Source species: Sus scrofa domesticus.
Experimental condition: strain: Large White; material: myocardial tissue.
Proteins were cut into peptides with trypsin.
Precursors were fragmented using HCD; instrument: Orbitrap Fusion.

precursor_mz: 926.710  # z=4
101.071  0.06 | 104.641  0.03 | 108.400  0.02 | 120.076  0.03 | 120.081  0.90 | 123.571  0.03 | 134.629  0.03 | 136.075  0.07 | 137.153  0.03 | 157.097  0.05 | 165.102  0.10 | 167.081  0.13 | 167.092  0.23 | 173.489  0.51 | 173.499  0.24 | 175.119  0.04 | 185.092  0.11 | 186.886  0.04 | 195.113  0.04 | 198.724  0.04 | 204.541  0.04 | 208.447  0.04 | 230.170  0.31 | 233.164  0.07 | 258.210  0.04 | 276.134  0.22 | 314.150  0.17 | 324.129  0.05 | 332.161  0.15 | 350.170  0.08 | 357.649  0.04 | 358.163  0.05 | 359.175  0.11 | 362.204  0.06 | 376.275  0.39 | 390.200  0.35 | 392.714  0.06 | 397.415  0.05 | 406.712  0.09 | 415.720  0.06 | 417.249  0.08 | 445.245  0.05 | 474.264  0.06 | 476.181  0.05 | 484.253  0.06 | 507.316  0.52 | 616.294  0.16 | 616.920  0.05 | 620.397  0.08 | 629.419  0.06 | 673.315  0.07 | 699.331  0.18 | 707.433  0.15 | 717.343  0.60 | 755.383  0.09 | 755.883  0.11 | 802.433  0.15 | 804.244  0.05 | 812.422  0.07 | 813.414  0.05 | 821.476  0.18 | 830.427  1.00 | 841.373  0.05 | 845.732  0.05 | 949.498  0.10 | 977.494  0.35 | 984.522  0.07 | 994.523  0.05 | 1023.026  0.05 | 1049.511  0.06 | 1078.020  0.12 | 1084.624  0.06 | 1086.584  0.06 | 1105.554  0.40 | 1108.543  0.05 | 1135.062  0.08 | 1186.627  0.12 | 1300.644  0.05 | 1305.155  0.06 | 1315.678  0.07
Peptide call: (tmt)-C(cam)PETLFQPSFIGMESAGIH(cam)ETTYNSIMK(tmt)
Match confidence: moderate, 75%
Next best: none in contention
Matched peaks:
830.43,b5+
120.08,F immonium
717.34,b4+
507.32,y2+
1105.55,b7+
376.28,y1+
977.49,b6+
390.20,b1+
230.17,cleaved tag
276.13,internal FQ
821.48,y5+
699.33,b4-H2O+
314.15,internal PSF-H2O
616.29,b3+
707.43,y4+
332.16,internal PSF
802.43,a5+
167.08,internal PS-H2O
1078.02,y17++
1186.63,y8+
755.88,y10++ isotope
185.09,internal PS
949.50,a6+
755.38,y10++
620.40,y3+
1315.68,y9+
136.08,Y immonium
812.42,b5-H2O+
101.07,Q immonium
1049.51,y16++
362.20,a1+
324.13,internal H(cam)E
157.10,internal PS-CO
445.25,internal PSFI